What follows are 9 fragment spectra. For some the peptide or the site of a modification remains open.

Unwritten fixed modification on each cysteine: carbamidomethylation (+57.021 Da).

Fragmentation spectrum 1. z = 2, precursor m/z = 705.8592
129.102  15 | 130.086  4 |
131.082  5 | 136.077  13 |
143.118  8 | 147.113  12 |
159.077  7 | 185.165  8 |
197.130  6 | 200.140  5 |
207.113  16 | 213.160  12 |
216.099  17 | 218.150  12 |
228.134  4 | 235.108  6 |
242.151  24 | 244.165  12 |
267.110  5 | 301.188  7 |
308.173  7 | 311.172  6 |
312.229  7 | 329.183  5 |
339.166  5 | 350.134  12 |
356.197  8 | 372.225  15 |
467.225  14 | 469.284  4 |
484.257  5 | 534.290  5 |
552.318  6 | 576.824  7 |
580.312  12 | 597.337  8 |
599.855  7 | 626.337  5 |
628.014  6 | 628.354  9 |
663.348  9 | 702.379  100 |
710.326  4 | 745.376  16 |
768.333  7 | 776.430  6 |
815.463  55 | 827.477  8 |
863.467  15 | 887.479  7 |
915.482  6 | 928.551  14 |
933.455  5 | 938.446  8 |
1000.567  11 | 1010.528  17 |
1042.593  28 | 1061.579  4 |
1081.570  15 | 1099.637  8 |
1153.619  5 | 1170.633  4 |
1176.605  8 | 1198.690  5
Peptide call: AYDAYSFHVLPK - 0.90
Modified residues: none
Backbone bonds with an ion: 5 of 11
Matched peaks:
129.10 y1-H2O
130.09 y1-NH3
136.08 Imm-Y
147.11 y1
207.11 a2
235.11 b2
244.17 y2
350.13 b3
827.48 y7
1061.58 y9
1176.61 y10

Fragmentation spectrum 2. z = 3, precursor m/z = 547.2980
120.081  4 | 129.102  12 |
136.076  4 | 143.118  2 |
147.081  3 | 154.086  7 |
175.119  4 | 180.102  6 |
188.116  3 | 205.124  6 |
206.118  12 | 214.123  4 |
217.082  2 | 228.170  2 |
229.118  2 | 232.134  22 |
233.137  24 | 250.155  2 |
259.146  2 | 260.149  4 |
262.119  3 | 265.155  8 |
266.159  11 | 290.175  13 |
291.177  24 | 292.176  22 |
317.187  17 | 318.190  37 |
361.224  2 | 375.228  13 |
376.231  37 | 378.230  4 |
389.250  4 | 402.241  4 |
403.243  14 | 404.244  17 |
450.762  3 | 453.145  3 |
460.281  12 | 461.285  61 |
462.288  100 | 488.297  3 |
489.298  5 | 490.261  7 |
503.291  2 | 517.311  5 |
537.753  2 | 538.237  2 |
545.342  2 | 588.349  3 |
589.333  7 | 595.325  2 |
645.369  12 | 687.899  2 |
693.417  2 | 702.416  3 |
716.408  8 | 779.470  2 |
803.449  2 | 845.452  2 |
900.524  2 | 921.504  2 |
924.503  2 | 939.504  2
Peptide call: VKYFGLSEAGAQTIR - 0.45; or VKYFGLSEAGAQTLR - 0.45
The sequence fits with Ile and with Leu.
Matched peaks for the first candidate:
120.08 Imm-F
136.08 Imm-Y
175.12 y1
228.17 b2
250.16 y4-H2O^2
389.25 y3
517.31 y4
588.35 y5
595.33 b5
645.37 y6
716.41 y7
845.45 y8

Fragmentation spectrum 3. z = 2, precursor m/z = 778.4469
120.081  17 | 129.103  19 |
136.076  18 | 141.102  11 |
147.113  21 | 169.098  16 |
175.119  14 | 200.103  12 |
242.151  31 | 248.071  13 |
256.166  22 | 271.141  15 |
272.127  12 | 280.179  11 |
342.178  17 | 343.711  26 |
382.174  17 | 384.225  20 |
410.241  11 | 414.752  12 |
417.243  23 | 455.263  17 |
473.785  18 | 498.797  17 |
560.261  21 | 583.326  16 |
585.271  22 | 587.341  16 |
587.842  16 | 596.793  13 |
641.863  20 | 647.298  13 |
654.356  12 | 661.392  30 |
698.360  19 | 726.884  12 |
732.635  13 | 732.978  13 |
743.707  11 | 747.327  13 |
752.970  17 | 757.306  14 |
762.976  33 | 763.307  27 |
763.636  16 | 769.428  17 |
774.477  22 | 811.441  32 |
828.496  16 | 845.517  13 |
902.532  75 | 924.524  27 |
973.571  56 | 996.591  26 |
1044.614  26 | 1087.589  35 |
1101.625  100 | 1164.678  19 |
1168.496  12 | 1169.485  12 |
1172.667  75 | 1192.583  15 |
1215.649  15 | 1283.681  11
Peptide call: AALQAGAAGAISGSAIVK - 0.99
Modified residues: none
Backbone bonds with an ion: 10 of 17
Matched peaks:
129.10 y1-H2O
147.11 y1
200.10 int QA
242.15 int LQ
256.17 b3
271.14 int AGAA
384.23 b4
414.75 y9-NH3^2
455.26 b5
583.33 b7
641.86 y15-H2O^2
654.36 b8
661.39 y7
774.48 y8
828.50 y9-NH3
845.52 y9
902.53 y10
973.57 y11
1044.61 y12
1101.63 y13
1172.67 y14
1283.68 y15-NH3

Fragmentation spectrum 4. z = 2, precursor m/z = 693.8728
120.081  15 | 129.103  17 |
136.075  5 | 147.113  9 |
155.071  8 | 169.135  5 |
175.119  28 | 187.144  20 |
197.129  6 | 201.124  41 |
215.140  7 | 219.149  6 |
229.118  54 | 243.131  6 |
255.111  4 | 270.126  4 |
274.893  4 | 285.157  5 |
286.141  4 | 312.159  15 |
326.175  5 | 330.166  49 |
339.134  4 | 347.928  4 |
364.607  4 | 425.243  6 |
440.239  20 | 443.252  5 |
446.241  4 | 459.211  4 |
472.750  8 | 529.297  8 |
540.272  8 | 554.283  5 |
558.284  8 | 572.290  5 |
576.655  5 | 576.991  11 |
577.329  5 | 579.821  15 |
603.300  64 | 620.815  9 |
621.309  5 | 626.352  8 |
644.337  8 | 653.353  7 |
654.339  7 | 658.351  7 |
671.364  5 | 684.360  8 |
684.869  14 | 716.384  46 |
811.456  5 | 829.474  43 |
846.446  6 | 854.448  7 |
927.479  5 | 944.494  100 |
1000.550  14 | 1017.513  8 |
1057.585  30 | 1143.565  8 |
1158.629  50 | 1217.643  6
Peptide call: VETIDLLYQHR - 0.99
Modified residues: none
Backbone bonds with an ion: 9 of 10
Matched peaks:
136.08 Imm-Y
175.12 y1
187.14 int TI-CO
197.13 int TI-H2O
201.12 a2
215.14 int TI
229.12 b2
312.16 b3-H2O
330.17 b3
425.24 b4-H2O
440.24 y3
443.25 b4
459.21 int ETID
472.75 y7^2
529.30 y8^2
540.27 b5-H2O
558.28 b5
579.82 y9^2
603.30 y4
644.34 y10^2
653.35 b6-H2O
671.36 b6
684.87 prec-H2O^2
716.38 y5
829.47 y6
927.48 y7-NH3
944.49 y7
1057.59 y8
1158.63 y9

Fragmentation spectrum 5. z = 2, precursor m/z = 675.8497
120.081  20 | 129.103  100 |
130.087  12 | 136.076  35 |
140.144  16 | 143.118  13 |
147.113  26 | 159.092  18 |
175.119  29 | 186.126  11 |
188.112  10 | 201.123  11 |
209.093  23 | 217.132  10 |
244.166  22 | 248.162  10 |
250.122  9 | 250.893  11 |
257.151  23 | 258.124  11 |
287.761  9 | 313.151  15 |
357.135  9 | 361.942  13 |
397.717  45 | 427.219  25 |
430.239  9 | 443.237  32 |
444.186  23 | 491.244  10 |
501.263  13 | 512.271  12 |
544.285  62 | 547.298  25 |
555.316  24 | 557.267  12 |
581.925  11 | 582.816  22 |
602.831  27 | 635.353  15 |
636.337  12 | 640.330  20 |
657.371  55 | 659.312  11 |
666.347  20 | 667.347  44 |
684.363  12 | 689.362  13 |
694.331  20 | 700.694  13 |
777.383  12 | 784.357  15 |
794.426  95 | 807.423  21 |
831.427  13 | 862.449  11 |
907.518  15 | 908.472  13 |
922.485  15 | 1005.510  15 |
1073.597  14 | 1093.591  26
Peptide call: WAADIHITPNGR - 0.99
Modified residues: none
Backbone bonds with an ion: 9 of 11
Matched peaks:
159.09 Imm-W
175.12 y1
258.12 b2
313.15 int TPN
397.72 y7^2
443.24 y4
444.19 b4
544.29 y5
547.30 y10^2
557.27 b5
582.82 y11^2
640.33 y6-NH3
657.37 y6
667.35 prec-NH3^2
694.33 b6
794.43 y7
807.42 b7
907.52 y8
908.47 b8
1005.51 b9
1093.59 y10

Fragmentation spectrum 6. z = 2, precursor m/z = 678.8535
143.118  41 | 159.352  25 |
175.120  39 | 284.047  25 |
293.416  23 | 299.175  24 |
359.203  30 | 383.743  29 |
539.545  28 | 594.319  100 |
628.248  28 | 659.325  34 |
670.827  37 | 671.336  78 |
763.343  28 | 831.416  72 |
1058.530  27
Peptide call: GLQQVTAHYSPR - 0.90
Modified residues: none
Backbone bonds with an ion: 5 of 11
Matched peaks:
143.12 a2
175.12 y1
299.18 b3
359.20 y3
659.33 y5
831.42 y7
1058.53 y9

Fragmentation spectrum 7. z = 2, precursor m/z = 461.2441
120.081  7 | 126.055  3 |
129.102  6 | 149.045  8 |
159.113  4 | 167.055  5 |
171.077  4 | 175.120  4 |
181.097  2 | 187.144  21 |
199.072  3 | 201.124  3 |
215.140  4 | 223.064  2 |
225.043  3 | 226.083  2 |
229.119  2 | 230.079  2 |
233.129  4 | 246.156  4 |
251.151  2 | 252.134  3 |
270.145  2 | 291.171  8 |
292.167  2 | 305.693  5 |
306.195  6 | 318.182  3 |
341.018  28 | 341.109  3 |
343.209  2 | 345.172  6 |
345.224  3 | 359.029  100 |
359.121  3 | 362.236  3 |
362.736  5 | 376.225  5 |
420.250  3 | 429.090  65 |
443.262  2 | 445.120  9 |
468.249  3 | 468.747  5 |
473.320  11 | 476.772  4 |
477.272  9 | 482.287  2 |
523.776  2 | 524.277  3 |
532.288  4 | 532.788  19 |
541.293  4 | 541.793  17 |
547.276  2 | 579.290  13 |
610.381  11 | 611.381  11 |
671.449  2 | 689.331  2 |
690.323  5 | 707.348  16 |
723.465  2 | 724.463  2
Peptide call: TLQGFEAR - 0.95
Modified residues: none
Backbone bonds with an ion: 4 of 7
Matched peaks:
120.08 Imm-F
175.12 y1
187.14 a2
215.14 b2
246.16 y2
345.17 y6-H2O^2
579.29 y5
689.33 y6-H2O
690.32 y6-NH3
707.35 y6

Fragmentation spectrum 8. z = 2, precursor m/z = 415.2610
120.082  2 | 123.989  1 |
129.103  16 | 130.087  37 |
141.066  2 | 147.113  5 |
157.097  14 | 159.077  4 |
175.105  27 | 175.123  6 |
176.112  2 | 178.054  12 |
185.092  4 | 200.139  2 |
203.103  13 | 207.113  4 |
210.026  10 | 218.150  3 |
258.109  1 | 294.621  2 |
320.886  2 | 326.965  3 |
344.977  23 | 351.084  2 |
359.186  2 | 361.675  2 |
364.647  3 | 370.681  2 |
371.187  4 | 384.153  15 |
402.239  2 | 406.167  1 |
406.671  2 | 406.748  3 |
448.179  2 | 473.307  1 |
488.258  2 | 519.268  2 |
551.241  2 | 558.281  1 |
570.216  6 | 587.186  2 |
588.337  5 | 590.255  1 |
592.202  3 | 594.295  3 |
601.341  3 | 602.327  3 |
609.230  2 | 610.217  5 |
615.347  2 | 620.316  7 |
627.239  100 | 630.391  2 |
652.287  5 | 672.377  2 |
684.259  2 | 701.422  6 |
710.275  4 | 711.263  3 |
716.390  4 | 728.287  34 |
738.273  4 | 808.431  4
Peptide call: KLDAAIAK - 0.90
Modified residues: none
Backbone bonds with an ion: 5 of 7
Matched peaks:
129.10 y1-H2O
130.09 y1-NH3
147.11 y1
200.14 y2-H2O
218.15 y2
406.75 prec-NH3^2
473.31 y5
588.34 y6
701.42 y7

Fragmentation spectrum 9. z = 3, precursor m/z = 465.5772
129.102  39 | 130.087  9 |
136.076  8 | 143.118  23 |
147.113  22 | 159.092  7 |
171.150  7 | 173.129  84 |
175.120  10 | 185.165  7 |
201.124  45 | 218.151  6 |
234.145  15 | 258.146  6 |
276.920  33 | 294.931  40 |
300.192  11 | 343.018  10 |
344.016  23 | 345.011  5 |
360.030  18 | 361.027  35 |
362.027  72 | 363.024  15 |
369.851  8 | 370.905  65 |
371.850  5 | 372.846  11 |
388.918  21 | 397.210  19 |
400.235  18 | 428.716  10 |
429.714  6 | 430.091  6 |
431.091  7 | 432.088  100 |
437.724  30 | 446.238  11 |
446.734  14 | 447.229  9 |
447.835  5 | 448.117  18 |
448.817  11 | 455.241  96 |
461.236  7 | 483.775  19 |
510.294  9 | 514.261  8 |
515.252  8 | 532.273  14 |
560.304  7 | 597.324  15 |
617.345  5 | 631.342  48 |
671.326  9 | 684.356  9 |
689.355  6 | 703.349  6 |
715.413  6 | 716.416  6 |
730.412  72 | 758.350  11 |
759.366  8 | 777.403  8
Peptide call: LKEPENSSIYSK - 0.90
Modified residues: none
Backbone bonds with an ion: 6 of 11
Matched peaks:
129.10 y1-H2O
130.09 y1-NH3
136.08 Imm-Y
147.11 y1
234.15 y2
397.21 y3
510.29 y4
597.32 b5
684.36 y6

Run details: For digestion, trypsin was used. The instrument in this experiment was LTQ Orbitrap Elite; ions were fragmented by HCD.